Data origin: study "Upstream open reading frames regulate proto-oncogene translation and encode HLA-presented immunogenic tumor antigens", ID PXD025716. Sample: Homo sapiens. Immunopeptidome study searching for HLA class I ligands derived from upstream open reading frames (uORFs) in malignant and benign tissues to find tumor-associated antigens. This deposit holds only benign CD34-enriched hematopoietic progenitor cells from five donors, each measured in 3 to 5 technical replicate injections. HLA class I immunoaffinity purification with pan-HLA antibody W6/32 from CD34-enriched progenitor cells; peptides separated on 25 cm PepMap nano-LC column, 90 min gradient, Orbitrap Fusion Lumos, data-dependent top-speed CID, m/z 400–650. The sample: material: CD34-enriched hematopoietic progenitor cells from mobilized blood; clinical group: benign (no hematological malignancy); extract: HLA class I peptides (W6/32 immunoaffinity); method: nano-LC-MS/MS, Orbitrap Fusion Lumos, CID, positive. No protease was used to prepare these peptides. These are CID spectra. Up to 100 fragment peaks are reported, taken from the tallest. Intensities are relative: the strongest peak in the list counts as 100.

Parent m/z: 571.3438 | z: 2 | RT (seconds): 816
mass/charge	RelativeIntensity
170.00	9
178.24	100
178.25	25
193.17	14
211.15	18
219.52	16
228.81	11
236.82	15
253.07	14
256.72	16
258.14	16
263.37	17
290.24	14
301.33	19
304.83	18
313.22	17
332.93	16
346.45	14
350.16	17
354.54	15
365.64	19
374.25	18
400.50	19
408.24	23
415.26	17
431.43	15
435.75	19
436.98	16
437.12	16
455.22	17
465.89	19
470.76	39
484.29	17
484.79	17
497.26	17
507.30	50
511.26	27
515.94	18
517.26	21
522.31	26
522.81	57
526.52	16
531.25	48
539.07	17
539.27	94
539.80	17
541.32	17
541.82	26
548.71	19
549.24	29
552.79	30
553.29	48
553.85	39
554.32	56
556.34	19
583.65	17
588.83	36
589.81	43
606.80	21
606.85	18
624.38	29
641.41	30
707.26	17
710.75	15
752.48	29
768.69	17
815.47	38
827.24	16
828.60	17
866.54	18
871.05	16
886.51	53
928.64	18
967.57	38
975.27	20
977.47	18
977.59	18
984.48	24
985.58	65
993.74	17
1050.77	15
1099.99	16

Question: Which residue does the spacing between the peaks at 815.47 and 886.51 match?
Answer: The peaks are 71.04 apart, matching alanine (A) with residue mass 71.04.

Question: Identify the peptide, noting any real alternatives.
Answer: RVAPSLKSQR, near certain, 99%

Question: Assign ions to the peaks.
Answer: y(7)²⁺ = 408.24 | b(9)²⁺ = 484.29 | y(9)-NH3²⁺ = 484.79 | b(6) = 624.38 | b(7) = 752.48 | y(7) = 815.47 | y(8) = 886.51 | b(9) = 967.57 | y(9) = 985.58

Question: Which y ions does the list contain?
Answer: y7, y8 and y9.

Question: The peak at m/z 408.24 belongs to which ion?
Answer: The signal at m/z 408.24 is annotated y(7)²⁺: the last 7 residues (PSLKSQR), charge 2+.